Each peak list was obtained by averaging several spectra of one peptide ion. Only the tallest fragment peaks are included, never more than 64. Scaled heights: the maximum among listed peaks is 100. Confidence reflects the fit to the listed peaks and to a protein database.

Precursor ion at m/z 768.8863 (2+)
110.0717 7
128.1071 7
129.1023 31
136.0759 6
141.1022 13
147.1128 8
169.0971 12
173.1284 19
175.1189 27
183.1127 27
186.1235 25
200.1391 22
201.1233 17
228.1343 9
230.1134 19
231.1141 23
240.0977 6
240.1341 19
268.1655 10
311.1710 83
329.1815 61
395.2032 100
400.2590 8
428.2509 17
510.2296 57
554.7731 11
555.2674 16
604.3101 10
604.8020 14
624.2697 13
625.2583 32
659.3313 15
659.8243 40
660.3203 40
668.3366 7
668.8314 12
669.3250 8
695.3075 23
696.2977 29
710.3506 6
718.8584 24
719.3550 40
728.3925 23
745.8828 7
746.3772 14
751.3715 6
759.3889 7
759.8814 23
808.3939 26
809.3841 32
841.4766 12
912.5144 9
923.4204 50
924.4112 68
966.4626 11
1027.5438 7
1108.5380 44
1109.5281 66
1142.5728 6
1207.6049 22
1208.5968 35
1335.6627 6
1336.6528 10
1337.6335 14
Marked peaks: 175.1189 y1 +R, 395.2032 y3 +GY, 510.2296 y4 +D, 624.2697 y5 +N, 695.3075 y6 +A, 808.3939 y7 +L, 923.4204 y8 +D, 1109.5281 y9 +K[Carboxymethyl], 555.2674 y9++, 1208.5968 y10 +V, 604.8020 y10++, 1336.6528 y11 +Q, 668.8314 y11++, 719.3550 y12++ +T, 201.1233 b2 +VT, 329.1815 b3 +Q, 428.2509 b4 +V, 1027.5438 b9, 1142.5728 b10 +D, 659.8243 y11-H2O++, 660.3203 y11-NH3++, 710.3506 y12-H2O++, 183.1127 b2-H2O, 311.1710 b3-H2O, 173.1284 a2, 400.2590 a4, 759.8814 precursor-H2O++, 200.1391 int. QV-CO, 228.1343 int. QV, 230.1134 int. TQ, 136.0759 imm(Y), 669.3250 y11++ M+1
Suggested sequence: VTQVK[Carboxymethyl]DLANDGYR
Assignment confidence: confident, 99%
Modifications: carboxymethylation on K5 | Molecular formula: C65H105N19O24 | Share of listed intensity explained: 62% | Protein: Large ribosomal subunit protein uL3 (rplC, P60438) | Protein positions: 34-46 | Order not shown by the fragments: G11-Y12

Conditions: Sample origin: Escherichia coli. Precursors were fragmented using HCD.